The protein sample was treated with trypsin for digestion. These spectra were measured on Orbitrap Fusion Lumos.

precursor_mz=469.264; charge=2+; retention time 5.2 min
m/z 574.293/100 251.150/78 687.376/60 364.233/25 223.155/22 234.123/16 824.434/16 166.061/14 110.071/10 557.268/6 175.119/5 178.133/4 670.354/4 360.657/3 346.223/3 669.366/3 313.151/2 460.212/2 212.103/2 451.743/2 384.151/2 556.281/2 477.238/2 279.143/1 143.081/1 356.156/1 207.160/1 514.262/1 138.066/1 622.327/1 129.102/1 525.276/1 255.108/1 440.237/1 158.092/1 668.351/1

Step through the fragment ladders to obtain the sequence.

The 2+ precursor ion, m/z 469.264, has neutral mass 936.513 Da.

y ladder, read from the C-terminal end, beginning with water plus a proton (19.018):
y1 175.119: +156.101 = R
y? 477.238: +302.119 = residues left unassigned
y? 574.293: +97.055 = P
y? 687.376: +113.083 = L/I
y? 824.434: +137.058 = H
Taking the last y ion from MH+ leaves 113.09 = L/I

With a proton (1.007) as the starting point, the b ladder from the N-terminus reads:
b2 251.150: +250.143 = a mass that would fit H + L/I
b3 364.233: +113.083 = L/I

The steps fix LHLP<gap 302.119>R, where a mass stands for residues that they leave open. Any L could be I.

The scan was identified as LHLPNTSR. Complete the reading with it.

NTS weighs 302.123, for the gap of 302.119.
Total: 936.514 Da calculated, 936.513 Da from the precursor.

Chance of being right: 0.99
What each peak is: 574.29 (y_5), 251.15 (b_2), 687.38 (y_6), 364.23 (b_3), 223.16 (a_2), 824.43 (y_7), 110.07 (imm(H)), 557.27 (y_5-17), 175.12 (y_1), 670.35 (y_6-17), 346.22 (b_3-18), 669.37 (y_6-18), 313.15 (internal PNT), 460.21 (y_4-17), 212.10 (internal PN), 556.28 (y_5-18), 477.24 (y_4), 158.09 (y_1-17)